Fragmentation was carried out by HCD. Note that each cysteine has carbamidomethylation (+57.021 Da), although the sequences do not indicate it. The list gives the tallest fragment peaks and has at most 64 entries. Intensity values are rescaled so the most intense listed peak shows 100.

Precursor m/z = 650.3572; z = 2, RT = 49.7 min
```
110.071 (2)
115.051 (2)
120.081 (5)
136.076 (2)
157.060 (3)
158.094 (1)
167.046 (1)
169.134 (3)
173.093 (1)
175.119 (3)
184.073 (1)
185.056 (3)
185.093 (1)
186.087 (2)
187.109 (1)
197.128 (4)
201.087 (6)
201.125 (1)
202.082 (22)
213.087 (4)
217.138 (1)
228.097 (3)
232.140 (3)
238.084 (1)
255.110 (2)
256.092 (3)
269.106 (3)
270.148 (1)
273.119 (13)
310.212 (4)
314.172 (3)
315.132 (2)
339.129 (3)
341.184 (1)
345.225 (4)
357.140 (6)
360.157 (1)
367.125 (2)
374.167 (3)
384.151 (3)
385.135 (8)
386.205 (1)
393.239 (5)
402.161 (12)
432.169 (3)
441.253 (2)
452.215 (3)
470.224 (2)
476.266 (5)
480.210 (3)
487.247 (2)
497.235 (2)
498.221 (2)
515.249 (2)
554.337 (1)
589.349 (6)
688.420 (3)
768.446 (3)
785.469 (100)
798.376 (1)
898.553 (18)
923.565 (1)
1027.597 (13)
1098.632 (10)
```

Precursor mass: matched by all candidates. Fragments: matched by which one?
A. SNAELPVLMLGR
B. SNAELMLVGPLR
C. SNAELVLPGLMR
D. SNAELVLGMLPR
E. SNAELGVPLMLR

Choice A, SNAELPVLMLGR. b and y ions with a match: 15 for A, 10 for B, 11 for C, 10 for D and 10 for E.

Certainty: high, 99%
Annotated peaks: {"y1+": 175.119, "y2+": 232.140, "y3+": 345.225, "y4+": 476.266, "y5+": 589.349, "y6+": 688.420, "y7+": 785.469, "y7++": 393.239, "y8+": 898.553, "y9+": 1027.597, "y10+": 1098.632, "b2+": 202.082, "b3+": 273.119, "b4+": 402.161, "b5+": 515.249, "y1-NH3+": 158.094, "y7-NH3+": 768.446, "b2-H2O+": 184.073, "b2-NH3+": 185.056, "b3-H2O+": 255.110, "b3-NH3+": 256.092, "b4-H2O+": 384.151, "b4-NH3+": 385.135, "b5-H2O+": 497.235, "b5-NH3+": 498.221, "a4+": 374.167, "a5+": 487.247, "PV-CO internal": 169.134, "AE-CO internal": 173.093, "NA internal": 186.087, "PV internal": 197.128, "AE internal": 201.087, "LPV internal": 310.212, "AEL internal": 314.172, "NAE internal": 315.132, "PVLM internal": 441.253, "PVLML internal": 554.337}